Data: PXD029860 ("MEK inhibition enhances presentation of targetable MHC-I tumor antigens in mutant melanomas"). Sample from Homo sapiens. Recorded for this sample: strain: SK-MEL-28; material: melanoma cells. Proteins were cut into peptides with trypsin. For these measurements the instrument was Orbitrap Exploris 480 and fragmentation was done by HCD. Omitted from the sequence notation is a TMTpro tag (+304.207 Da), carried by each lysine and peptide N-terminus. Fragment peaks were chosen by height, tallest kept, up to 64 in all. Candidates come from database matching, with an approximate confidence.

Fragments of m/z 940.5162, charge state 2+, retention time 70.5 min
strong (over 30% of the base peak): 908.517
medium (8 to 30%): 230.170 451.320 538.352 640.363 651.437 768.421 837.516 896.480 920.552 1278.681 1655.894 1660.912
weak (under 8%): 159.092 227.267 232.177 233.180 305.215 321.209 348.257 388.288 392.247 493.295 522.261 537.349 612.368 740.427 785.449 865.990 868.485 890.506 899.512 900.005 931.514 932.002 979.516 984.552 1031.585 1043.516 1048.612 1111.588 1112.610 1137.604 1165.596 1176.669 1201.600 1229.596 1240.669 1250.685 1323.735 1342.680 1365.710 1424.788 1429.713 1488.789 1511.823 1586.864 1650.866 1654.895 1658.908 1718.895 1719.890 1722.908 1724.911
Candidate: STFQQM(+15.99)WISK (confidence 99%)
PTMs: oxidation on M6; Chemical formula: C73[13C]14H136N16[15N]4O23S; Theoretical neutral mass: 1879.0159 Da; Mass error: +1.0 ppm; Cleavages seen: 9 of 9
Identified fragments: 159.092: Imm-W | 305.215: whole tag | 392.247: b(1) | 451.320: y(1) | 493.295: b(2) | 538.352: y(2) | 612.368: a(3) | 640.363: b(3) | 651.437: y(3) | 740.427: a(4) | 768.421: b(4) | 837.516: y(4) | 868.485: a(5) | 896.480: b(5) | 908.517: p-CH4SO++ | 920.552: y(5)-CH4SO | 931.514: p-H2O++ | 932.002: p-NH3++ | 979.516: b(6)-CH4SO | 984.552: y(5) | 1043.516: b(6) | 1048.612: y(6)-CH4SO | 1112.610: y(6) | 1165.596: b(7)-CH4SO | 1176.669: y(7)-CH4SO | 1201.600: a(7) | 1229.596: b(7) | 1240.669: y(7) | 1278.681: b(8)-CH4SO | 1323.735: y(8)-CH4SO | 1342.680: b(8) | 1365.710: b(9)-CH4SO | 1424.788: y(9)-CH4SO | 1429.713: b(9) | 1488.789: y(9)